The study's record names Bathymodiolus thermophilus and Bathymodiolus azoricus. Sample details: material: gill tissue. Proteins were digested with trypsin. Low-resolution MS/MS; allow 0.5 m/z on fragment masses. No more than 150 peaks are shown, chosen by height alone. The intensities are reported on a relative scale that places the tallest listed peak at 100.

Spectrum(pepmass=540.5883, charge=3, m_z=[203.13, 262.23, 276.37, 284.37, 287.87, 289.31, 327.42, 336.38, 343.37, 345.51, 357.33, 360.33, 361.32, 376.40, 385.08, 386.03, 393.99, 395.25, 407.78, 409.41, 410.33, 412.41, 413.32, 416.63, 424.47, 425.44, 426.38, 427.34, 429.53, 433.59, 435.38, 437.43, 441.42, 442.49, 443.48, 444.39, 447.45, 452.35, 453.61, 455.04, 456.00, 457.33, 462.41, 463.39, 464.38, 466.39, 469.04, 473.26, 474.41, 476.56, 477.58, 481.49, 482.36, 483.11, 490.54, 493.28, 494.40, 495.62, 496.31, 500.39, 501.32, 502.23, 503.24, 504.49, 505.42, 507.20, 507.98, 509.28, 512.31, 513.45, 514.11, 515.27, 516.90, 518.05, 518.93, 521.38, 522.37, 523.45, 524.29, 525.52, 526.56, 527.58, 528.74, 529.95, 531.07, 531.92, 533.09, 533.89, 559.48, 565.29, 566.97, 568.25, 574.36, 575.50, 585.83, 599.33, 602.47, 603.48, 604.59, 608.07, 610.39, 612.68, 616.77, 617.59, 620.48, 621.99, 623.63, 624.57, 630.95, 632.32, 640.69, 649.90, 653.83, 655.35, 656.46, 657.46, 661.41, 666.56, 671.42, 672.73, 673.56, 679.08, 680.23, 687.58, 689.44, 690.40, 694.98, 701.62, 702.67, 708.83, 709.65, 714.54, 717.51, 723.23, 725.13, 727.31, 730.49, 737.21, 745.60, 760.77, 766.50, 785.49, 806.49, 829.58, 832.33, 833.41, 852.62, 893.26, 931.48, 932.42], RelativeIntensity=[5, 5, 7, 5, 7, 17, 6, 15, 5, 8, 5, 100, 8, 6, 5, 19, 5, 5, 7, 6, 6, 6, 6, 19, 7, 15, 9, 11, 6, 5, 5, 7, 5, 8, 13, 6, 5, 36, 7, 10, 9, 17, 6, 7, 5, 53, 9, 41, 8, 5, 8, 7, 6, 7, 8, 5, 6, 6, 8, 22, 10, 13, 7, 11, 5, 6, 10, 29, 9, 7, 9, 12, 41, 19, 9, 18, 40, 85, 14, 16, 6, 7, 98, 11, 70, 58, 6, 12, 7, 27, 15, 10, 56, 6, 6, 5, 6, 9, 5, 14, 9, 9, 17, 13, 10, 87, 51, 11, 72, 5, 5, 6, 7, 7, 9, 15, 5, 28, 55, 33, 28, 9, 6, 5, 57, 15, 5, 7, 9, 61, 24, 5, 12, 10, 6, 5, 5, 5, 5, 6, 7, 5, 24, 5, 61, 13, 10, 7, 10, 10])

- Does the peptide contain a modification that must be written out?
  No, none.

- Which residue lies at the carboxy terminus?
  Arginine, symbol R.

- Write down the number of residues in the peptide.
  15 residues in total.

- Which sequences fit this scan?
  DGKDSVDDVDTLANR - 99%

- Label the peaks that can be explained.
  289.31 y2 | 360.33 y3 | 361.32 y3+i | 416.63 b8²⁺ | 452.35 y8²⁺ | 466.39 b9²⁺ | 473.26 y4 | 474.41 y4+i | 574.36 y5 | 575.50 y5+i | 621.99 b12-H2O²⁺ | 630.95 b12²⁺ | 666.56 b13²⁺ | 689.44 y6 | 690.40 y6+i | 832.33 b8 | 833.41 b8+i | 931.48 b9

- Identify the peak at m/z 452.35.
  That's y8²⁺ at m/z 452.35, in other words the last 8 residues (DVDTLANR), charge 2+.

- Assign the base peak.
  Peak at m/z 360.33, assigned y3: the last 3 residues (ANR), charge 1+.

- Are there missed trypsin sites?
  Uncut after K3; total 1.